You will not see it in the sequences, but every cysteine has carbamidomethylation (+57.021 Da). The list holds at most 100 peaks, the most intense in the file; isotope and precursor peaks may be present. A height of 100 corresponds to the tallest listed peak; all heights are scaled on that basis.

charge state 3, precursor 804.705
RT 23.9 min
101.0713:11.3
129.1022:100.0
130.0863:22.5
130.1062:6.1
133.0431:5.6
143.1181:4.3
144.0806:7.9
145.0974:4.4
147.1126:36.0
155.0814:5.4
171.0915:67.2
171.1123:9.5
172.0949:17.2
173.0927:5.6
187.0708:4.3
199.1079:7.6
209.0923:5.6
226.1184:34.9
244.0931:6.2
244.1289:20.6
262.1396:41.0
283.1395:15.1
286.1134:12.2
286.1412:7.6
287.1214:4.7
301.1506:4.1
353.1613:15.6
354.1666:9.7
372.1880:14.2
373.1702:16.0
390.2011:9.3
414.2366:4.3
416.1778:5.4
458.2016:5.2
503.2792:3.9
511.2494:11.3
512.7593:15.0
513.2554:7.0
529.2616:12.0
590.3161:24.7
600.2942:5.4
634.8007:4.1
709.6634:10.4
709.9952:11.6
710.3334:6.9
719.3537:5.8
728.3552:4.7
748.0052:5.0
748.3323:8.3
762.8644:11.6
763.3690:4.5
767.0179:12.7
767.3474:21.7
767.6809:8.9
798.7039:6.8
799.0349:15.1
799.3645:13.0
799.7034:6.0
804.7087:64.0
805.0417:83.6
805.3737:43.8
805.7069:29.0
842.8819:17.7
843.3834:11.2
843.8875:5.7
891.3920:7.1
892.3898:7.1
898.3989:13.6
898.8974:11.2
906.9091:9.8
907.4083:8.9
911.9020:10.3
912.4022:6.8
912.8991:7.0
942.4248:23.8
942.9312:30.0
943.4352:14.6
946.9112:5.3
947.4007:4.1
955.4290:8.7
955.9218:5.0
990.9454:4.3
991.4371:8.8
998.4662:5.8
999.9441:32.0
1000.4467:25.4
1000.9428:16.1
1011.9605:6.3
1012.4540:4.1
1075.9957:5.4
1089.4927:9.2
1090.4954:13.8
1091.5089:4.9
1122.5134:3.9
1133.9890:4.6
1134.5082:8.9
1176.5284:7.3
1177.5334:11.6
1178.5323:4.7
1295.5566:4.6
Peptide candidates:
* LGDKDAQCSGLQDRYDSLQDK	0.99
Formula: C98H158N30O39S; Calculated monoisotopic mass: 2411.1023 Da; Intensity explained: 73%; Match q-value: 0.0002; Protein: Leucine-rich repeat-containing protein DDB_G0290503 isoform X1 (LOC106569441, A0ABM3CUI0); Species: Salmo salar; Observed mass: 2411.093 Da; Order not shown by the fragments: L1-G2, G10-D13, R14-D16
Peak identities:
mz,ion
101.07,imm. Q
129.10,y1-H2O
130.09,y1-NH3
130.11,y1-H2O isotope
133.04,imm. C(cam)
143.12,a2
147.11,y1
171.11,b2
187.07,int DA
199.11,b4-NH3(2+)
244.09,int QD
244.13,y2-H2O
262.14,y2
286.14,b3
301.15,int GDK
372.19,y3-H2O
373.17,y3-NH3
390.20,y3
414.24,b4
416.18,int GDKD
503.28,y4
511.25,b5-H2O
512.76,y8(2+)
529.26,b5
590.32,y5
600.29,b6
709.66,y18(3+)
710.00,y18(3+) isotope
710.33,y18(3+) 2nd isotope
719.35,y12(2+)
728.36,b7
748.01,y19(3+)
762.86,y13(2+)
763.37,y13(2+) isotope
798.70,prec-H2O(3+)
799.03,prec-NH3(3+)
799.36,prec-NH3(3+) isotope
799.70,prec-NH3(3+) 2nd isotope
804.71,prec(3+)
805.04,prec(3+) isotope
805.37,prec(3+) 2nd isotope
805.71,prec(3+) 3rd isotope
842.88,y14(2+)
843.38,y14(2+) isotope
843.89,y14(2+) 2nd isotope
898.40,y15-NH3(2+)
898.90,y15-NH3(2+) isotope
906.91,y15(2+)
907.41,y15(2+) isotope
911.90,b16(2+)
912.40,b16(2+) isotope
912.90,b16(2+) 2nd isotope
942.42,y16(2+)
942.93,y16(2+) isotope
943.44,y16(2+) 2nd isotope
946.91,b17-NH3(2+)
955.43,b17(2+)
990.95,y17-H2O(2+)
991.44,y17-NH3(2+)
999.94,y17(2+)
1000.45,y17(2+) isotope
1000.94,y17(2+) 2nd isotope
1011.96,b18(2+)
1012.45,b18(2+) isotope
1076.00,b19(2+)
1122.51,y9-NH3

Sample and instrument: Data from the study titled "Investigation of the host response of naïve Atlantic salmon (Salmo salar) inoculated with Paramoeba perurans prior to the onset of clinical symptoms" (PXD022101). Biological source: Salmo salar. Experimental condition: material: blood serum. Digestion was done with trypsin. MS2 spectra: HCD, acquired on Q Exactive.